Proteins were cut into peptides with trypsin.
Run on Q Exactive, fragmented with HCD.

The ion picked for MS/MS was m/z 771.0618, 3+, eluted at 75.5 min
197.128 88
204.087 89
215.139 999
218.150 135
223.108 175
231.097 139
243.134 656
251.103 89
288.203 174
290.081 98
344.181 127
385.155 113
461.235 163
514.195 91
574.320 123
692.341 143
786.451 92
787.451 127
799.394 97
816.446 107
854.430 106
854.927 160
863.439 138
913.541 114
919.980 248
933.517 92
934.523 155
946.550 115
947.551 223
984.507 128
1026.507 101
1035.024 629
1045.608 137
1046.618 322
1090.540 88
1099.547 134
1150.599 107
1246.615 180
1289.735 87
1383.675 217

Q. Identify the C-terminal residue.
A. Residue: lysine (K).

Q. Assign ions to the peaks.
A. 218.150 = y2, 461.235 = y4, 574.320 = y5, 816.446 = y7, 1246.615 = y11, 1383.675 = y12, 692.341 = y12++, 863.439 = y15++, 919.980 = y16++, 984.507 = y17++, 1035.024 = y18++, 1099.547 = y19++, 243.134 = b2, 344.181 = b3, 854.430 = y15-H2O++, 854.927 = y15-NH3++, 1026.507 = y18-NH3++, 1090.540 = y19-H2O++, 215.139 = a2, 231.097 = internal-ET

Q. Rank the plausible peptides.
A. {"LETELQTLHSDLDELLNEAK": "99%"}